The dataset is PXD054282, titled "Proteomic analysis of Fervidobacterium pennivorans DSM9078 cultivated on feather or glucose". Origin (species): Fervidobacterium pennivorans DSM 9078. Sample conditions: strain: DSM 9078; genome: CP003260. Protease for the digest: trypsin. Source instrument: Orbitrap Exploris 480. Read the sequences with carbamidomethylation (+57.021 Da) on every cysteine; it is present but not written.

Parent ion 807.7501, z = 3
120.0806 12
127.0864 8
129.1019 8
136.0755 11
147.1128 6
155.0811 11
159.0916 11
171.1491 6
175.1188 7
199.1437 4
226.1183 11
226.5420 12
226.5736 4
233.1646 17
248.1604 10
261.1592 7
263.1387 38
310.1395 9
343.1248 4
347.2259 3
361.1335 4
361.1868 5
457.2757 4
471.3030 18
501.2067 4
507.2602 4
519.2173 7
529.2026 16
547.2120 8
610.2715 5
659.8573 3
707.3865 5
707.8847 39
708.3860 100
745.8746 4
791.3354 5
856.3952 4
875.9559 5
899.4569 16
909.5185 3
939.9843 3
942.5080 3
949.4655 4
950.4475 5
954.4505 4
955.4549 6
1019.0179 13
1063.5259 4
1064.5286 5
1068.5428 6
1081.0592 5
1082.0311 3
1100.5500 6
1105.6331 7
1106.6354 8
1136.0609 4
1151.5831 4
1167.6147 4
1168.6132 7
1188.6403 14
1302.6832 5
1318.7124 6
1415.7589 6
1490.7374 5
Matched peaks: 233.1646: a2; 899.4569: y16(2+); 1188.6403: y11; 120.0806: F immonium; 136.0755: Y immonium; 261.1592: b2; 175.1188: y1; 1302.6832: y12; 507.2602: b4-H2O; 939.9843: y17-H2O(2+)
What it could be: {"FIYTVPNFHNPAGVTMSLEKR": "very likely"}
Modifications: none | Chemical formula: C111H169N29O30S | Mass error: -1.1 ppm | Precursor neutral mass: 2420.228 Da | Order taken from the database: F1-I2, Y3-V5, P6-H9, P11-K20